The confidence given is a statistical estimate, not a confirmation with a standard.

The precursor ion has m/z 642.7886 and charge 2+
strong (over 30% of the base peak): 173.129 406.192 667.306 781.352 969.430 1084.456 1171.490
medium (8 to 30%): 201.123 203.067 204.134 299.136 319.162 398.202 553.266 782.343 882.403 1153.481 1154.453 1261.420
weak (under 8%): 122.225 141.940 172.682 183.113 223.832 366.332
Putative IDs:
  LSDSTNNFSDGK, probability 99%
Modified residues: none; Formula: C52H81N15O23; Calculated monoisotopic mass: 1283.5630 Da; Protein match: Uncharacterized protein LOC113493005 (LOC113493005, A0A7E5VE35); Protein positions: 68-79; Species: Trichoplusia ni
What each peak is: 173.13 (a2); 183.11 (b2-H2O); 201.12 (b2); 203.07 (int SD); 204.13 (y2); 319.16 (y3); 406.19 (y4); 553.27 (y5); 667.31 (y6); 781.35 (y7); 882.40 (y8); 969.43 (y9); 1084.46 (y10); 1153.48 (y11-H2O); 1154.45 (y11-NH3); 1171.49 (y11)

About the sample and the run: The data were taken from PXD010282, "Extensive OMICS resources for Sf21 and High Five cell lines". Species listed for the study: Spodoptera frugiperda and Trichoplusia ni. The sample: strain: High Five; material: cells; extract: tryptic peptides, high pH reversed-phase prefractionated; method: MaxQuant Andromeda peak list, HCD FTMS. Enzyme used for proteolysis: trypsin. The software merged each recognised isotope cluster into one peak at charge 1.